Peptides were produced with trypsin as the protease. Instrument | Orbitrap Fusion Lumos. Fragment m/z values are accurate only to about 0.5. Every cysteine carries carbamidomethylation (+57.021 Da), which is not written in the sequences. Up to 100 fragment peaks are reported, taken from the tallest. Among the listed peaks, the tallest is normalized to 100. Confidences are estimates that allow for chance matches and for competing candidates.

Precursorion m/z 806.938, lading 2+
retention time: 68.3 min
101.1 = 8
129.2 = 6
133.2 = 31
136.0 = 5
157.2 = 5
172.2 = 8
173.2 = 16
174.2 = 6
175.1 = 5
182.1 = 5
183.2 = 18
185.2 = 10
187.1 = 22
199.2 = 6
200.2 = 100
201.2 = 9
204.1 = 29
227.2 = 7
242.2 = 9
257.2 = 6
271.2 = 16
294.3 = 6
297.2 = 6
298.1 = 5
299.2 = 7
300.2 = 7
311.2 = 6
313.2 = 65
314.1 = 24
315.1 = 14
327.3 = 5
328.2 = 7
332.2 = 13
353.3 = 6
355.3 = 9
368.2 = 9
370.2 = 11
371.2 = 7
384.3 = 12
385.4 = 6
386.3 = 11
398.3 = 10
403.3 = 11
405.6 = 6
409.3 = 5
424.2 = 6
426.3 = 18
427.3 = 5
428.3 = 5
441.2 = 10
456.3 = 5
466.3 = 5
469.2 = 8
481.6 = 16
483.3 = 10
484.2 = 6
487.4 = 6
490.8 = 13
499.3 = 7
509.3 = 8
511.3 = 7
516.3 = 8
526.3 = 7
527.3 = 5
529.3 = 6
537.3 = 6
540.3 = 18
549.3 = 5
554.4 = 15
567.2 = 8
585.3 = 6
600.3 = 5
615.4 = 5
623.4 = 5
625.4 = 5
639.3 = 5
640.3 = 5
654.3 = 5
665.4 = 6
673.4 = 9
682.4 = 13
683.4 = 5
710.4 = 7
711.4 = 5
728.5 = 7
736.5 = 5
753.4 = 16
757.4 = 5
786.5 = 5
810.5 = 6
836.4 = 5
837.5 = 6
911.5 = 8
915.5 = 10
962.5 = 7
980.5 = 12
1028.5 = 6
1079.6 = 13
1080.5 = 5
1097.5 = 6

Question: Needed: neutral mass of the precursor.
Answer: First m/z − 1.00728, then × 2: 1611.861 Da.

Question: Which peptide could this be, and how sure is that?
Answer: AQILQQAGTSVLAQAN (99%)

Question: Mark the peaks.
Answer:
133.2,y1
172.2,a2
182.1,b2-H2O
183.2,b2-NH3
187.1,y2-NH3
200.2,b2
204.1,y2
313.2,b3
332.2,y3
386.3,y4-NH3
398.3,a4
403.3,y4
409.3,b4-NH3
426.3,b4
427.3,b4 M+1
499.3,y5-NH3
516.3,y5
526.3,a5
537.3,b5-NH3
554.4,b5
615.4,y6
665.4,b6-NH3
682.4,b6
683.4,b6 M+1
736.5,b7-NH3
753.4,b7
786.5,y8-NH3
810.5,b8
911.5,b9
980.5,b10-H2O
1079.6,b11-H2O

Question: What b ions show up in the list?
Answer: b2, b3, b4, b5, b6, b7, b8 and b9.

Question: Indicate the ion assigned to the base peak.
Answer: The ion b2 accounts for m/z 200.2: the first 2 residues (AQ), charge 1+.